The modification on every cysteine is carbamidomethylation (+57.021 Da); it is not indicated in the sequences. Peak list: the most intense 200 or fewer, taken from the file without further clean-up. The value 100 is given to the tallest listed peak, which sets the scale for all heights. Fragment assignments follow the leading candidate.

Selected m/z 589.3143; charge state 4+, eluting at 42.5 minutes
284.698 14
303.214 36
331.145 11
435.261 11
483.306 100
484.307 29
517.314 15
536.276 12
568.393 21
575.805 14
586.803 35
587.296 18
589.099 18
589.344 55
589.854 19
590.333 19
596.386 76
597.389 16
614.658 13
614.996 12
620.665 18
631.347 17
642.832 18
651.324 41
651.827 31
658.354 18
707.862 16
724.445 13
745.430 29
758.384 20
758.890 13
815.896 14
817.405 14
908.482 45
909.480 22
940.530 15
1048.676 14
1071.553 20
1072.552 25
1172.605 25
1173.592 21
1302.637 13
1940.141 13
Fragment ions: y(2) +KR (303.214), y(4) +VD (517.314), y(6) +DL (745.430), y(7) +Y (908.482), y(8) +Y (1071.553), y(8)++ (536.276), y(9) +T (1172.605), y(9)++ (586.803), y(10)++ +E (651.324), y(11)++ +L (707.862), y(12)++ +T (758.384), y(13)++ +D (815.896), b(5) (483.306), b(6) +L (596.386), b(7) +Q (724.445), b(9) +DT (940.530), a(6) (568.393), b(5) isotope (484.307), b(6) isotope (597.389), y(10)++ isotope (651.827), y(12)++ isotope (758.890), y(7) isotope (909.480), y(8) isotope (1072.552)
Sequence: ARGVVLQDTLETYYDLVDKR
Posterior probability: 99%
Formula: C104H168N28O34 | Calculated mass: 2353.2278 Da | Backbone bonds with an ion: 12 of 19 | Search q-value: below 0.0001 | Source protein: 4-hydroxyphenylpyruvate dioxygenase (hppD, A0A7Y4IEA7) | Position in protein: 258-277 | Residues whose order the peaks leave open: A1-V5, D15-L16, V17-D18, K19-R20

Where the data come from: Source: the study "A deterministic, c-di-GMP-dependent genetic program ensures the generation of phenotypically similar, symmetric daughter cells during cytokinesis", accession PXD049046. The sample was obtained from Myxococcus xanthus. Proteolysis: trypsin. Fragmentation was carried out by HCD, with Orbitrap Exploris 480 as the instrument.